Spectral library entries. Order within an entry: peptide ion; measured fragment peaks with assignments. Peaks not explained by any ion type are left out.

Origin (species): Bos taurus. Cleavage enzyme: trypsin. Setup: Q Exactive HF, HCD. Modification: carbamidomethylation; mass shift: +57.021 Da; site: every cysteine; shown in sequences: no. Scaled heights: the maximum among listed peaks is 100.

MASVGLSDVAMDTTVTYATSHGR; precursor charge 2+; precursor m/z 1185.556
(175.1188, 10) [y1] (203.0854, 6) [b2] (225.0996, 8) [SH internal] (232.1416, 12) [y2]
(272.1071, 14) [b3-H2O] (290.1162, 14) [b3] (369.1969, 8) [y3] (371.1728, 10) [b4-H2O]
(373.1717, 8) [GLSD internal] (428.1939, 9) [b5-H2O] (446.2094, 7) [b5] (456.2271, 17) [y4]
(531.2932, 7) [a6] (557.2808, 15) [y5] (559.2829, 7) [b6] (628.3158, 19) [y6]
(743.3411, 6) [b8-H2O] (761.3550, 11) [b8] (791.3818, 16) [y7] (842.4122, 8) [b9-H2O]
(860.4256, 7) [b9] (892.4243, 35) [y8] (991.4846, 20) [y9] (1092.5283, 21) [y10]
(1176.5536, 17) [prec-H2O++] (1193.5955, 40) [y11] (1308.6127, 50) [y12] (1439.6553, 51) [y13]
(1493.6982, 6) [y14-NH3] (1510.6926, 100) [y14] (1609.7686, 26) [y15] (1724.7931, 23) [y16]
(1811.8171, 56) [y17] (1981.9072, 21) [y19]
Confidence: firm, 99%

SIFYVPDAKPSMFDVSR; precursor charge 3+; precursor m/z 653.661
(120.0808, 32) [immonium F] (136.0758, 16) [immonium Y] (173.1282, 83) [a2] (175.1181, 9) [y1]
(183.1125, 4) [b2-H2O] (185.0920, 4) [PS internal] (200.1389, 15) [AK internal] (201.1229, 32) [b2]
(213.0866, 21) [PD internal] (283.1440, 35) [FY-CO internal] (284.1208, 20) [PDA internal] (311.1381, 28) [FY internal]
(348.1903, 13) [b3] (361.2170, 9) [y3] (412.2194, 12) [PDAK internal] (469.7239, 4) [y8++]
(569.2867, 8) [y10++] (623.3084, 4) [y5] (626.7969, 5) [y11++] (675.3261, 31) [y12++]
(724.8636, 9) [y13++] (841.3896, 6) [y7] (938.4368, 100) [y8] (1066.5393, 6) [y9]
(1137.5780, 8) [y10] (1138.5859, 9) [y10 13C] (1252.6161, 4) [y11] (1349.6410, 23) [y12]
Confidence: firm, 99%

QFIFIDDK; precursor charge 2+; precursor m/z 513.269
(120.0809, 96) [immonium F] (129.1022, 21) [y1-H2O] (130.0863, 13) [y1-NH3] (147.1129, 26) [y1]
(233.1645, 40) [FI-CO internal] (244.1299, 6) [y2-H2O] (248.1395, 34) [a2] (258.1235, 41) [b2-H2O]
(259.1086, 10) [b2-NH3] (261.1598, 29) [FI internal] (262.1397, 97) [y2] (276.1346, 45) [b2]
(359.1543, 7) [y3-H2O] (371.2089, 20) [b3-H2O] (372.1915, 15) [b3-NH3] (376.1853, 7) [FID internal]
(377.1664, 68) [y3] (389.2182, 13) [b3] (490.2486, 51) [y4] (491.2118, 8) [FIDD internal]
(504.2626, 27) [prec-H2O++] (518.2746, 24) [b4-H2O] (637.3166, 100) [y5] (746.3848, 20) [b6-H2O]
(750.4006, 39) [y6] (861.4142, 8) [b7-H2O] (897.4652, 9) [y7]
Confidence: firm, 99%